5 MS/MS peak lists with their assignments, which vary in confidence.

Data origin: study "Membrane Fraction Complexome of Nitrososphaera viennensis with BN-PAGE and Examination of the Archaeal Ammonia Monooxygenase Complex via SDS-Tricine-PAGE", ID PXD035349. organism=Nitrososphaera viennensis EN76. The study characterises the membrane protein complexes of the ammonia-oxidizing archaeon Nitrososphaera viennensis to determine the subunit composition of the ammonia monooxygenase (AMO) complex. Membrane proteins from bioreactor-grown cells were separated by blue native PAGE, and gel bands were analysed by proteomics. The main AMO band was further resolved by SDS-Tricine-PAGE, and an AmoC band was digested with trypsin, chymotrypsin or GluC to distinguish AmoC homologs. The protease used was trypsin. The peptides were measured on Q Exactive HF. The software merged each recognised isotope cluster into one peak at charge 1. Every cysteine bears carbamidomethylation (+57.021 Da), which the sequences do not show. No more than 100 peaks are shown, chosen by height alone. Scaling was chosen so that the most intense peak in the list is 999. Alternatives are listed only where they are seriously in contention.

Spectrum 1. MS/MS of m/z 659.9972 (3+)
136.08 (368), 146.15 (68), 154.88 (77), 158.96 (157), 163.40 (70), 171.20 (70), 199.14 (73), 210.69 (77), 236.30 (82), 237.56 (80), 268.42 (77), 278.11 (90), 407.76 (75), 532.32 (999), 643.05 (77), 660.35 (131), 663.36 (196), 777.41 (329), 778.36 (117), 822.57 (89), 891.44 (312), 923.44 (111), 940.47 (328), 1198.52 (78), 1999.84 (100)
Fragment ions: 136.08: imm. Y | 278.11: int YN | 532.32: y4 | 663.36: y5 | 777.41: y6 | 778.36: b6 | 891.44: b7 | 923.44: y7-17 | 940.47: y7
Interpretation: LKEYEDIFYNMPLFR
Match probability: 0.90
Mods: none
Formula: C94H136N20O25S
Precursor error: -0.4 ppm
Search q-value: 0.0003
Source protein: NADH-quinone oxidoreductase subunit D (nuoD, A0A060HPD0)
Neutral mass: 1976.970 Da
Order taken from the database: L1-D6, P12-R15

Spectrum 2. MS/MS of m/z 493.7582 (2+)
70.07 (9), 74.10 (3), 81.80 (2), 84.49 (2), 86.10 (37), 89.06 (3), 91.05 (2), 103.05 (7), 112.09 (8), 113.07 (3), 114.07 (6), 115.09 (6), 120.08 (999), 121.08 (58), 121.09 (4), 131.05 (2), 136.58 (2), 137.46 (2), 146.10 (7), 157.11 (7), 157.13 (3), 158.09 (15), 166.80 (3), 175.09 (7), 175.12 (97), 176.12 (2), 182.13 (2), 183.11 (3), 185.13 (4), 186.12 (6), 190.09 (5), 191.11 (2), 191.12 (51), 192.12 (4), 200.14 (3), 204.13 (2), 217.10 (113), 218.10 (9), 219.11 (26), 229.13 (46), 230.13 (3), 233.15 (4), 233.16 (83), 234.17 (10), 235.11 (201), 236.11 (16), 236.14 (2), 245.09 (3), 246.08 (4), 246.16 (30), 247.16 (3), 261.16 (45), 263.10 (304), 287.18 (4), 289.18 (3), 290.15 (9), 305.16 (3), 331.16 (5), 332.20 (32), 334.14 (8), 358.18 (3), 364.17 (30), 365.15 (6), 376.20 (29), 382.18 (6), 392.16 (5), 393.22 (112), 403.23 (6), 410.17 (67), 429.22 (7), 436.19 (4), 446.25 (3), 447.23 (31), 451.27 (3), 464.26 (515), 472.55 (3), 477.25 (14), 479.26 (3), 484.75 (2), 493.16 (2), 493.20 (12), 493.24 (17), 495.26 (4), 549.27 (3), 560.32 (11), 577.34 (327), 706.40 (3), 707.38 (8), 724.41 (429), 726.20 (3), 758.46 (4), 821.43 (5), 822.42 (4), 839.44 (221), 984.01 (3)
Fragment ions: 86.10: imm. L/I | 112.09: imm. R-17 | 120.08: imm. F | 121.08: imm. F 13C | 157.11: y1-18 | 157.13: int LA-28 | 158.09: y1-17 | 175.12: y1 | 176.12: y1 13C | 185.13: int LA | 191.12: int AF-28 | 192.12: int AF-28 13C | 219.11: int AF | 229.13: y2-17 | 230.13: y2-17 13C | 233.16: int FL-28 | 234.17: int FL-28 13C | 235.11: a2 | 236.11: a2 13C | 245.09: b2-18 | 246.16: y2 | 247.16: y2 13C | 261.16: int FL | 263.10: b2 | 289.18: y5(2+) | 290.15: int AFA | 332.20: int FLA | 376.20: y3-17 | 382.18: a3 | 392.16: b3-18 | 393.22: y3 | 403.23: int LAFA | 410.17: b3 | 446.25: y4-18 | 447.23: y4-17 | 464.26: y4 | 479.26: int FLAF | 484.75: p-18(2+) | 560.32: y5-17 | 577.34: y5 | 707.38: y6-17 | 724.41: y6 | 821.43: y7-18 | 822.42: y7-17 | 839.44: y7
Interpretation: FDFLAFAR
Match probability: 0.99
Mods: none
Formula: C49H67N11O11
Precursor error: -0.3 ppm
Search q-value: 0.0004
Source protein: Protein translocase subunit SecY (secY, A0A060HJD1)
Neutral mass: 985.502 Da
Order taken from the database: none

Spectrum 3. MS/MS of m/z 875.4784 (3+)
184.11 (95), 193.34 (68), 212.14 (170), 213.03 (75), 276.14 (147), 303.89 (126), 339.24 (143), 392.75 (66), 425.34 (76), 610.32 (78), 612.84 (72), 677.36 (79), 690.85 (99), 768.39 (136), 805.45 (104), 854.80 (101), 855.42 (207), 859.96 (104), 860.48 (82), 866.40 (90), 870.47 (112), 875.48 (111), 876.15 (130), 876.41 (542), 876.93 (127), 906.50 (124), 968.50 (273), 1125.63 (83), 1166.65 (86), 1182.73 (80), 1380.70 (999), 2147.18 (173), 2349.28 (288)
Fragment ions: 212.14: b2-64 | 276.14: b2 | 339.24: int PLK | 610.32: y6 | 690.85: y14(2+) | 768.39: y8 | 805.45: b7 | 855.42: y9 | 859.96: y17(2+) | 875.48: p(3+) | 906.50: b8 | 968.50: y10 | 1166.65: y23-17(2+) | 1380.70: y14 | 2147.18: y21 | 2349.28: y23
Interpretation: M(ox)KTTLTLTPLKPTDVLSSAFGGTTK
Match probability: 0.90
Mods: oxidation on M1
Formula: C116H198N28O38S
Precursor error: -0.3 ppm
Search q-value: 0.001
Source protein: Uncharacterized protein (NVIE_016740, A0A060HS03)
Neutral mass: 2623.413 Da
Order taken from the database: M1-K2, L5-L7, P9-K11, P12-V15, S18-A19, F20-K25

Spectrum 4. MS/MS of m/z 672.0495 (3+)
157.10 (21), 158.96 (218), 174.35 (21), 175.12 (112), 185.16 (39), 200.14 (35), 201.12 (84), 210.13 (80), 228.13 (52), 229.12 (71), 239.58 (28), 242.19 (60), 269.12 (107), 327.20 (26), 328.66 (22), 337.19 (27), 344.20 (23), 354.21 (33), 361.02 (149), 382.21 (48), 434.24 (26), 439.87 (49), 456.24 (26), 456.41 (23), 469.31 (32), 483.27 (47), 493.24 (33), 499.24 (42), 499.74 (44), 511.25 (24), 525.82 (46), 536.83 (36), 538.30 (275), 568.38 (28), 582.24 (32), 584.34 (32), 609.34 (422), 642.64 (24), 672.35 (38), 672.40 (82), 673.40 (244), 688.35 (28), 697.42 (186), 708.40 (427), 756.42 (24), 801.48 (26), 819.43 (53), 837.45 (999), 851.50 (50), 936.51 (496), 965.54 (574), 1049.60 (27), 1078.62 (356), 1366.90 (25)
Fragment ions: 175.12: y1 | 200.14: int VQ-28 | 201.12: int VE-28 | 228.13: int VQ | 229.12: int VE | 242.19: b2 | 269.12: int PGN | 327.20: int VQV | 382.21: int PGNI | 434.24: y3-17 | 456.24: int VQVE | 469.31: b4 | 483.27: b9(2+) | 538.30: y4 | 568.38: b5 | 609.34: y5 | 697.42: b6 | 708.40: y6 | 819.43: y7-18 | 837.45: y7 | 851.50: b8 | 936.51: y8 | 965.54: b9 | 1049.60: y9 | 1078.62: b10
Interpretation: IKVQVEPGNIVEVASYIR
Match probability: 0.99
Mods: none
Formula: C91H152N24O27
Precursor error: +0.4 ppm
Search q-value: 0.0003
Source protein: NADH-quinone oxidoreductase subunit C (nuoC, A0A060HQG4)
Neutral mass: 2013.127 Da
Order taken from the database: I1-K2, V3-Q4, P7-G8, S15-I17

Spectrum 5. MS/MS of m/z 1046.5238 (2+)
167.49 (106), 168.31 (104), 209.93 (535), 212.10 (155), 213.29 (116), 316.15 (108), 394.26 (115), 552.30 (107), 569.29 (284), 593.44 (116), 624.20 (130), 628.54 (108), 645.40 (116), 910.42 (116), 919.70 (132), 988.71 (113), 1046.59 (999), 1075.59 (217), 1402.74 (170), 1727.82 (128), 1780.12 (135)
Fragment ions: 316.15: b3 | 1075.59: y9 | 1402.74: y12
Interpretation: SVEYPNPETPWNLVFATK
Match probability: 0.60
Neutral mass: 2091.033 Da